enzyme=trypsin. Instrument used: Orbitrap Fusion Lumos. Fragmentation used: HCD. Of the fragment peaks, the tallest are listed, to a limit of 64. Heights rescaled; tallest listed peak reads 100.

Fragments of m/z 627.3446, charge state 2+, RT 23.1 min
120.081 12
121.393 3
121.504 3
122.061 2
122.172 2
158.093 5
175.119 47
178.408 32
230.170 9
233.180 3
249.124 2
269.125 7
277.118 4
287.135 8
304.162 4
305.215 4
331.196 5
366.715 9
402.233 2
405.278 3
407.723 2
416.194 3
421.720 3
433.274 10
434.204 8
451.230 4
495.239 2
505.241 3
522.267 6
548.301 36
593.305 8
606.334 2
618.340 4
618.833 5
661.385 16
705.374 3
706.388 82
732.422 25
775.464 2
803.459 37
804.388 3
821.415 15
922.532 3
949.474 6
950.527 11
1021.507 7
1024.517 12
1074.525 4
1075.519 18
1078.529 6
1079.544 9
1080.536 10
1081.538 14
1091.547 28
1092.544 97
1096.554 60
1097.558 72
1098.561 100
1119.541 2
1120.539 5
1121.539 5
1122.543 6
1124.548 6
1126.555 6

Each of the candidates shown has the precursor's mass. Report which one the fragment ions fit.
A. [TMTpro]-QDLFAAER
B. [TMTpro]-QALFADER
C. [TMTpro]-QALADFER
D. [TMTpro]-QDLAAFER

D, peptide [TMTpro]-QDLAAFER. Count of matched b and y ions: 9 for A, 5 for B, 7 for C and 13 for D.

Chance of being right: 99%
Ion assignments: 706.388 [y6] | 175.119 [y1] | 803.459 [b5] | 548.301 [b2] | 732.422 [b4] | 661.385 [b3] | 821.415 [y7] | 120.081 [immonium F] | 950.527 [b6] | 433.274 [b1] | 434.204 [y3-NH3] | 593.305 [y5] | 287.135 [y2-NH3] | 522.267 [y4] | 618.833 [precursor-NH3²⁺] | 158.093 [y1-NH3] | 618.340 [precursor-H2O²⁺] | 305.215 [cleaved tag] | 451.230 [y3] | 304.162 [y2] | 804.388 [y7-NH3] | 922.532 [a6] | 505.241 [y4-NH3] | 405.278 [a1] | 775.464 [a5]